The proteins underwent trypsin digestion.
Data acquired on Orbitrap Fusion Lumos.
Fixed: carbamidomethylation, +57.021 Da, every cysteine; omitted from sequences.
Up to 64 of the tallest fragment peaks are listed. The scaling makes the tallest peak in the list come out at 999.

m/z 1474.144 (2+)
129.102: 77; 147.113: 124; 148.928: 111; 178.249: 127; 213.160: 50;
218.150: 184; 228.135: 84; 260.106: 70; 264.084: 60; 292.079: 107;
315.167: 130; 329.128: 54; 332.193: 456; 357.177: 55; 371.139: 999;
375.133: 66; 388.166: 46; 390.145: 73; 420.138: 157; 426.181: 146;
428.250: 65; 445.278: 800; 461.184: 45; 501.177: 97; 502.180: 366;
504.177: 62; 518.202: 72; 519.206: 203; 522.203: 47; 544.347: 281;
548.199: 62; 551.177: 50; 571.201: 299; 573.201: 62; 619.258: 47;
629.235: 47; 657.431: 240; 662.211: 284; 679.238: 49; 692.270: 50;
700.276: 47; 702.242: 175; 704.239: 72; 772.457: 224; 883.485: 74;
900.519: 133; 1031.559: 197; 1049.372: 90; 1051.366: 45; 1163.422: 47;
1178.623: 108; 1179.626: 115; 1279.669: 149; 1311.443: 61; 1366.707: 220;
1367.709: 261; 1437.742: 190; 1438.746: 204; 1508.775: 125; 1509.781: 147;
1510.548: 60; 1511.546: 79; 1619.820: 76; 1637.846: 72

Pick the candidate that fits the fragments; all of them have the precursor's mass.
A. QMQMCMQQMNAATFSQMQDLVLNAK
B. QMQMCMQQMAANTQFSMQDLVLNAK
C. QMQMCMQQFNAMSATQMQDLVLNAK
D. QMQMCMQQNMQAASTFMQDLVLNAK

QMQMCMQQNMQAASTFMQDLVLNAK, option D. Series b and y, matched ions: 13 for A, 13 for B, 13 for C and 18 for D.

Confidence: 0.90
Ion assignments:
147.113 y1
218.150 y2
332.193 y3
445.278 y4
544.347 y5
657.431 y6
772.457 y7
900.519 y8
1031.559 y9
1178.623 y10
1279.669 y11
1366.707 y12
1437.742 y13
1508.775 y14
260.106 b2
388.166 b3
519.206 b4
679.238 b5
129.102 y1-H2O
315.167 y3-NH3
428.250 y4-NH3
883.485 y8-NH3
1619.820 y15-NH3
371.139 b3-NH3
502.180 b4-NH3
662.211 b5-NH3
1049.372 b8-NH3
1163.422 b9-NH3
213.160 int LV
228.135 int LN
264.084 int MC-CO
292.079 int MC
357.177 int QDL
375.133 int MQD
420.138 int QMC
522.203 int FMQD
548.199 int CMQQ
551.177 int MQMC
1179.626 y10 13C
1367.709 y12 13C
1438.746 y13 13C
1509.781 y14 13C